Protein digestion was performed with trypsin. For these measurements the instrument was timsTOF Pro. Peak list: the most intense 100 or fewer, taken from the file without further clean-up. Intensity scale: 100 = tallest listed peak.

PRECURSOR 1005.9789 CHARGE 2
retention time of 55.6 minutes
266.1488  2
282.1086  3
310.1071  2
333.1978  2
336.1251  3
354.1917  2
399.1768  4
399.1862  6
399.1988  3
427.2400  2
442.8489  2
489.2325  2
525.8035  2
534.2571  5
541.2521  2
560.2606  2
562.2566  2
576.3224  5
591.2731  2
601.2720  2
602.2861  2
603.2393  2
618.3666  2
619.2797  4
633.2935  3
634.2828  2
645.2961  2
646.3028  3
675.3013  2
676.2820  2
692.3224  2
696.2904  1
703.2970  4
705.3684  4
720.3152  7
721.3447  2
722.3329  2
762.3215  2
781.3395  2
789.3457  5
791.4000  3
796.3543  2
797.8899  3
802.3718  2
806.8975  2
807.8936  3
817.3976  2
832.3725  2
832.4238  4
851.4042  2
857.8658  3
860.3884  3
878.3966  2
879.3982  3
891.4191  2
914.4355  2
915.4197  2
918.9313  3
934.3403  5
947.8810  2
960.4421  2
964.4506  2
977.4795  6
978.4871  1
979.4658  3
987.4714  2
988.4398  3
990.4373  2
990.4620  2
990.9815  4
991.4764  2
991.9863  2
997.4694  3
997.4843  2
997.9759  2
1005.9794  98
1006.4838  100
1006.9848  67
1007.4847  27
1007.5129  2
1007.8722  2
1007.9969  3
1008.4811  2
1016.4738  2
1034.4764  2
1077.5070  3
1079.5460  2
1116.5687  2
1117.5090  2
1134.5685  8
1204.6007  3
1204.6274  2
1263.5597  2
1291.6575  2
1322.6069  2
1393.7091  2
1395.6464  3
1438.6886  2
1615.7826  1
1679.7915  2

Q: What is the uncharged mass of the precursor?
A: Result 2009.943 Da; calc: (m/z − 1.00728) × 2.

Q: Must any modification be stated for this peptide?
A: No, none.

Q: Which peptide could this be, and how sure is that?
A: SPVDYGTSAGVWSQDKWK (0.99)

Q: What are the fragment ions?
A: b3-H2O 266.1488, y2 333.1978, b4 399.1862, a5 534.2571, b5 562.2566, y4 576.3224, b6-H2O 601.2720, b6 619.2797, internal-PVDYGT 633.2935, a7 692.3224, b7 720.3152, b8-H2O 789.3457, y6 791.4000, y14-H2O 2+ 797.8899, y14 2+ 806.8975, b9-H2O 860.3884, b9 878.3966, y7-NH3 960.4421, y7 977.4795, y7 isotope 978.4871, p-NH3 2+ 997.4694, p-NH3 2+ isotope 997.9759, p 2+ 1005.9794, a11 1006.4838, a11 isotope 1007.4847, b11-H2O 1016.4738, b11 1034.4764, y9-NH3 1116.5687, y10 1204.6007, y11 1291.6575

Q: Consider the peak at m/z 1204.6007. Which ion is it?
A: At m/z 1204.6007 the ion is y10, which denotes the last 10 residues (AGVWSQDKWK), charge 1+.

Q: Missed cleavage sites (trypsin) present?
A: Yes: after K16 (1 in all).

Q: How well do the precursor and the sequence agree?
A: m/z calculated: 1005.9814. Resulting error: -2.5 ppm.